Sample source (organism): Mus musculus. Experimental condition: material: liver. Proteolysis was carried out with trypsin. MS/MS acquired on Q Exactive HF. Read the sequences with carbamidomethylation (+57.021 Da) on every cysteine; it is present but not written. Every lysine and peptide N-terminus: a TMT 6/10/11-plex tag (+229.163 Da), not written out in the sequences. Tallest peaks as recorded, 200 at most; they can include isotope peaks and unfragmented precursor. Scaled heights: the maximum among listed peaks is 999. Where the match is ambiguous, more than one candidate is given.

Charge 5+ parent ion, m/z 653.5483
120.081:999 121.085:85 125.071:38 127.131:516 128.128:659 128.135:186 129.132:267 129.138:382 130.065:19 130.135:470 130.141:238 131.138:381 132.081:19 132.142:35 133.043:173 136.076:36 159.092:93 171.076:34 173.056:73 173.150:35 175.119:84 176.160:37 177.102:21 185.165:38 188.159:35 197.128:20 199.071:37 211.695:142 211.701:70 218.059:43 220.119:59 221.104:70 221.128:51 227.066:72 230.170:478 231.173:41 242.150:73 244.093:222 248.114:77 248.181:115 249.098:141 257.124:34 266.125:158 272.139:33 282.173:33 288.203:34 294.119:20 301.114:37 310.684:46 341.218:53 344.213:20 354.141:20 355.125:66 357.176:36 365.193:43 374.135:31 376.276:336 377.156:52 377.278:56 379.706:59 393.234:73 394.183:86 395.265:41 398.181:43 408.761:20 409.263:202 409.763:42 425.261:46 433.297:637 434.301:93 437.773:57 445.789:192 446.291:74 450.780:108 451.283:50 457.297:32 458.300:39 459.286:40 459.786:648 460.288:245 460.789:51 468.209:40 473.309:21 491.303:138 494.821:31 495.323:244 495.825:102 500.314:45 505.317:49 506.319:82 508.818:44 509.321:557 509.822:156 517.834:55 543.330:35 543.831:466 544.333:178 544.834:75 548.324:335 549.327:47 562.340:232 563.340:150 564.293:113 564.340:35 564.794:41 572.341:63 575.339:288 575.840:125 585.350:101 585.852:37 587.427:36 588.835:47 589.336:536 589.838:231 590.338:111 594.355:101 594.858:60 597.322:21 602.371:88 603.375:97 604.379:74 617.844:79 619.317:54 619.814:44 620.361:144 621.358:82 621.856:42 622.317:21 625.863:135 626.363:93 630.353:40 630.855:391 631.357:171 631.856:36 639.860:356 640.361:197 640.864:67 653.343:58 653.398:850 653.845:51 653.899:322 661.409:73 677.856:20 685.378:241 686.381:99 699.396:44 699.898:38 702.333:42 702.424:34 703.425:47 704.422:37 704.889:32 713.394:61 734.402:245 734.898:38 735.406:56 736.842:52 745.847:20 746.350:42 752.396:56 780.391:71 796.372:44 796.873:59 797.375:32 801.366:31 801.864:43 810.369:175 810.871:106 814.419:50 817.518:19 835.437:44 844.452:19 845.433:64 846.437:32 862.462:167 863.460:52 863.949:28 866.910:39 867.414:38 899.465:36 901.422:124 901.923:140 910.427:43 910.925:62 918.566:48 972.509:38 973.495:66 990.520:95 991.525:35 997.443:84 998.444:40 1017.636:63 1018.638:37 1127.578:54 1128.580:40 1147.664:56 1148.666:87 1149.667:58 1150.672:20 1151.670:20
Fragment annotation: 376.276 [y1] | 433.297 [y2] | 548.324 [y3] | 734.402 [y4] | 862.462 [y5] | 990.520 [y6] | 1127.578 [y7] | 564.293 [y7^2] | 677.856 [y9^2] | 587.427 [b1] | 817.518 [b3] | 409.263 [b3^2] | 918.566 [b4] | 459.786 [b4^2] | 1017.636 [b5] | 509.321 [b5^2] | 589.336 [b6^2] | 639.860 [b7^2] | 713.394 [b8^2] | 844.452 [y5-H2O] | 845.433 [y5-NH3] | 972.509 [y6-H2O] | 973.495 [y6-NH3] | 619.317 [y8-H2O^2] | 450.780 [b4-H2O^2] | 500.314 [b5-H2O^2] | 630.855 [b7-H2O^2] | 173.056 [internal DG] | 242.150 [internal GAL] | 244.093 [internal QD] | 257.124 [internal QQ] | 266.125 [internal QH] | 301.114 [internal QDG] | 341.218 [internal LVQ] | 357.176 [internal DGAL] | 365.193 [internal VQH] | 394.183 [internal QHQ] | 120.081 [immonium F] | 133.043 [immonium C(cam)] | 159.092 [immonium W] | 230.170 [whole tag] | 127.131 [reporter] | 128.128 [reporter] | 128.135 [reporter] | 129.132 [reporter] | 129.138 [reporter] | 130.135 [reporter] | 130.141 [reporter] | 131.138 [reporter] | 121.085 [immonium F+i] | 132.142 [reporter+i] | 231.173 [whole tag+i] | 377.278 [y1+i] | 409.763 [b3^2+i] | 434.301 [y2+i] | 451.283 [b4-H2O^2+i] | 460.288 [b4^2+i] | 460.789 [b4^2+2i] | 509.822 [b5^2+i] | 549.327 [y3+i] | 564.794 [y7^2+i] | 589.838 [b6^2+i] | 590.338 [b6^2+2i] | 619.814 [y8-H2O^2+i] | 631.357 [b7-H2O^2+i] | 631.856 [b7-H2O^2+2i] | 640.361 [b7^2+i] | 640.864 [b7^2+2i] | 735.406 [y4+i] | 846.437 [y5-NH3+i] | 863.460 [y5+i] | 991.525 [y6+i] | 1018.638 [b5+i] | 1128.580 [y7+i]
Hits:
1. KTETVCTFQDGALVQHQQWDGK (confidence 99%)
Mass error: +1.2 ppm; Backbone bonds with an ion: 15 of 21; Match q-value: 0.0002; Protein: Fatty acid-binding protein 5 (Fabp5, Q05816); Species: Mus musculus; Measured neutral mass: 3262.705 Da; Order taken from the database: T2-E3, Q9-L13, V14-Q15
Further peaks fit a co-eluting peptide: YIGGCCGFEPYHIR/3 at m/z 653.31, with 175.119 [y1] | 288.203 [y2] | 425.261 [y3] | 506.319 [b2] | 563.340 [b3] | 620.361 [b4] | 685.378 [y5] | 780.391 [b5] | 814.419 [y6] | 997.443 [b7]